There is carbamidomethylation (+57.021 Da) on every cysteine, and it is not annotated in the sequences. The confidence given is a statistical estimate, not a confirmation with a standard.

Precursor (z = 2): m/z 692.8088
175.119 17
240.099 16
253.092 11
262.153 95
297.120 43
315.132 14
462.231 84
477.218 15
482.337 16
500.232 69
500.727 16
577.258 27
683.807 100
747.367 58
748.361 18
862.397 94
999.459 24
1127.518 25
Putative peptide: EQGAHDGIDAESR (favoured, 65%) or EQGAHDGLDAESR (outside chance, 30%)
Peak identities under the best match: y1 = 175.12; y2 = 262.15; y4 = 462.23; y5 = 577.26; y7 = 747.37; y8 = 862.40; y9 = 999.46; y9++ = 500.23; y11 = 1127.52; b3 = 315.13; b2-H2O = 240.10; b3-H2O = 297.12; p-H2O++ = 683.81; int(HD) = 253.09

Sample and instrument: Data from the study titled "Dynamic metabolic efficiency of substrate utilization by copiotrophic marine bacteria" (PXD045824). The study covers Alteromonas macleodii and Ruegeria pomeroyi DSS-3. Experimental condition: strain: DSS-3; material: cells; medium: acetate. Proteolysis was carried out with trypsin. The experiment used Orbitrap Fusion as its mass spectrometer.